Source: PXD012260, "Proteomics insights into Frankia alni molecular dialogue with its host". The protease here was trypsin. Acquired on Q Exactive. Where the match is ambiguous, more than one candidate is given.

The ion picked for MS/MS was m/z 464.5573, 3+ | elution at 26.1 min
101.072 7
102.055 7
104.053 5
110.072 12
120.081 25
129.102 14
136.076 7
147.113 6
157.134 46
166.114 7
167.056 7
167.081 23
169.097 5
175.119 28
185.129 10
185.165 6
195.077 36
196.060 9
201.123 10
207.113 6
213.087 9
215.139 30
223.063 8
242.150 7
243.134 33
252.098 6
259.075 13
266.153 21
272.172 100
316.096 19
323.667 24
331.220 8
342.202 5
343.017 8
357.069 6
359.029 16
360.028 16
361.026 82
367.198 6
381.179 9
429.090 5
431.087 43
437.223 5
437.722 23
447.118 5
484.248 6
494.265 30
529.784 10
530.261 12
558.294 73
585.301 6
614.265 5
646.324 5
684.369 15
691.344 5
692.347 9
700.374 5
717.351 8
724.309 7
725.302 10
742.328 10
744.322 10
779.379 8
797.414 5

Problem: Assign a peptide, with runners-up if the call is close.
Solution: EM[Oxidation]GALLDDAERR
Match probability: 99%

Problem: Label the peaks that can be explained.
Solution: 175.119 (y1), 331.220 (y2), 166.114 (y2 2+), 266.153 (y4 2+), 646.324 (y5), 323.667 (y5 2+), 381.179 (y6 2+), 437.722 (y7 2+), 494.265 (y8 2+), 529.784 (y9 2+), 558.294 (y10 2+), 744.322 (y6-NH3), 213.087 (b2-CH4SO), 259.075 (b2-H2O), 316.096 (b3-H2O), 102.055 (a1), 242.150 (int(GAL)), 104.053 (Imm-M)
Probably co-isolated: LEVTPDPR, charge 2, m/z 463.75; its peaks: 243.134 (b2), 272.172 (y2), 342.202 (b3), 484.248 (y4), 585.301 (y5), 684.369 (y6)